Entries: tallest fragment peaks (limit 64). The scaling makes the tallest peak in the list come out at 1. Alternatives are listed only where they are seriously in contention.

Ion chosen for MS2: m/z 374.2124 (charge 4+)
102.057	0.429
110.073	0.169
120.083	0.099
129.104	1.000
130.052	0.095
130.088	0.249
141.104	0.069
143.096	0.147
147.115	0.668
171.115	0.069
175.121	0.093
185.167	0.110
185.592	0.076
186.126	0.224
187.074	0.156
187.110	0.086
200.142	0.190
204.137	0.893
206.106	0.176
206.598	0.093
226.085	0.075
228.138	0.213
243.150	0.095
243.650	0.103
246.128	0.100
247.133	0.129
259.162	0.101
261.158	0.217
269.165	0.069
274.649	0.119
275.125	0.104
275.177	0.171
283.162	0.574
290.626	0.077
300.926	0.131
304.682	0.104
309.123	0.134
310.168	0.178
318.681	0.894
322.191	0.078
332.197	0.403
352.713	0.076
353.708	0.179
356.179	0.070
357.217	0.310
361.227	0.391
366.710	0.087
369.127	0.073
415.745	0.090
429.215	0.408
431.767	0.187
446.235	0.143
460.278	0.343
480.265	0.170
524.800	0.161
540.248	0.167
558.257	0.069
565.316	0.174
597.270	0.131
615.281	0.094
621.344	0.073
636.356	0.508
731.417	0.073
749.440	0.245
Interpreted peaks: 102.057 imm. E; 110.073 imm. H; 129.104 y1-18; 130.088 y1-17; 147.115 y1; 171.115 int(LG); 186.126 b2; 187.074 int(GE); 187.110 y2-17; 204.137 y2; 274.649 b5-17^2; 275.177 y3; 283.162 b5^2; 310.168 b6-17^2; 318.681 b6^2; 322.191 int(IHA); 332.197 y4; 366.710 b7-17^2; 429.215 y5-17; 431.767 b8^2; 460.278 b9^2; 524.800 b10^2; 558.257 y6-17; 565.316 b5; 615.281 y7-17; 636.356 b6; 749.440 b7
Peptide call: KGEIHALLGENGAGK (high)
Mods: none
Chemical formula: C64H108N20O21
Monoisotopic mass: 1492.7998 Da
Cleavages seen: 11 of 14
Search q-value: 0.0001

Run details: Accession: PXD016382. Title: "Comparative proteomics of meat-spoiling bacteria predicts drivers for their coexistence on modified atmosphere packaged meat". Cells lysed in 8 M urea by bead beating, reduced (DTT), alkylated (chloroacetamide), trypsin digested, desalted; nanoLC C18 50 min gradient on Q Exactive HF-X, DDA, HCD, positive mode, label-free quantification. Experimental condition: material: bacterial cells; medium: meat simulation medium; time: exponential growth phase. The protease used was trypsin. For these measurements the instrument was Q Exactive HF-X and fragmentation was done by HCD.